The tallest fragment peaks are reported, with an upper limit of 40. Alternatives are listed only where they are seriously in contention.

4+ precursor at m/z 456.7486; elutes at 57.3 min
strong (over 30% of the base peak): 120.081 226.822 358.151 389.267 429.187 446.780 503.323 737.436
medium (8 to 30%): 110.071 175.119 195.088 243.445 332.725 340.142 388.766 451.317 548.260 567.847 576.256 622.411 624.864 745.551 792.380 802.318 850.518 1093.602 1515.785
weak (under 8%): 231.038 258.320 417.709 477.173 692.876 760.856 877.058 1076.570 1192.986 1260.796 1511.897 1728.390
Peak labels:
120.08 imm(F)
429.19 b4
446.78 y5^2
389.27 y4^2
358.15 b3
503.32 y6^2
576.26 b5
195.09 b2
340.14 b3-H2O
567.85 y7^2
110.07 imm(H)
802.32 b7-NH3
624.86 y8^2
332.73 y3^2
548.26 a5
175.12 y1
ID: HGYAFNELDLGK(+304.21)R (almost certain, 99%)
Precursor mass error: +0.1 ppm | Matched intensity: 65% | Observed mass: 1822.965 Da | Order taken from the database: H1-G2, G11-K12

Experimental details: The peptides result from digestion with trypsin. Instrument | Orbitrap Fusion Lumos.